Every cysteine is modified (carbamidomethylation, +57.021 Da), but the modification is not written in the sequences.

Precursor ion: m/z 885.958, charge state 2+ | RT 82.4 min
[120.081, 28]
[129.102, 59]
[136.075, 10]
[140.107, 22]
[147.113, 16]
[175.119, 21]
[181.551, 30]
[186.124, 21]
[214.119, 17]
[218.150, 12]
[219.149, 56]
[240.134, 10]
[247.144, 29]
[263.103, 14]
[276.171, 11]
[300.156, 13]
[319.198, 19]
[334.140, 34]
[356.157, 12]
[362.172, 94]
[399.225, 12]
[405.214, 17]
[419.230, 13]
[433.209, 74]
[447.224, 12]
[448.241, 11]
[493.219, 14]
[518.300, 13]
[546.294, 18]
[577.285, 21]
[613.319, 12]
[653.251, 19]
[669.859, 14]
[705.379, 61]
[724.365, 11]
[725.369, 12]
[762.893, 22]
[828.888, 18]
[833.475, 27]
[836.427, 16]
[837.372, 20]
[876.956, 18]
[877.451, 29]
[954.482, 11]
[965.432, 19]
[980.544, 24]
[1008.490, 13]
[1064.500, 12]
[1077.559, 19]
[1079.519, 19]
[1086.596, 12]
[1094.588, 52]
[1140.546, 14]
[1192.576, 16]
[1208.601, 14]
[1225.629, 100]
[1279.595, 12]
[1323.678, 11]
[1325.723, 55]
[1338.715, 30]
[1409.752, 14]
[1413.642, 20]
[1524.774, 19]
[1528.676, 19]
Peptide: VFDAIMNFKKEETAK (confidence 99%)
Modifications: none; Share of listed intensity explained: 68%; Backbone bonds with an ion: 14 of 14; Protein: Elongation factor 2 (EEF2, P13639); Position in protein: 300-314; Organism: Homo sapiens
Fragment ions: 147.113 [y1] | 218.150 [y2] | 319.198 [y3] | 448.241 [y4] | 577.285 [y5] | 705.379 [y6] | 833.475 [y7] | 980.544 [y8] | 1094.588 [y9] | 1225.629 [y10] | 613.319 [y10++] | 1338.715 [y11] | 669.859 [y11++] | 1409.752 [y12] | 1524.774 [y13] | 762.893 [y13++] | 836.427 [y14++] | 247.144 [b2] | 362.172 [b3] | 433.209 [b4] | 546.294 [b5] | 1323.678 [b11] | 129.102 [y1-H2O] | 1077.559 [y9-NH3] | 1208.601 [y10-NH3] | 219.149 [a2] | 405.214 [a4] | 518.300 [a5] | 876.956 [prec-H2O++] | 877.451 [prec-NH3++] | 263.103 [internal FD] | 276.171 [internal FK] | 300.156 [internal DAI] | 334.140 [internal FDA] | 447.224 [internal FDAI] | 120.081 [immonium F]

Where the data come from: The study covers Escherichia coli and Homo sapiens. Recorded for this sample: strain: A549; material: cells; treatment: no fixation; dose: 1 mM labeling reagent; time: 30 min labeling; medium: Ham's F-12K with 10% FBS. Digestion protease: trypsin. Tandem mass spectra were obtained on Orbitrap Eclipse by means of HCD fragmentation.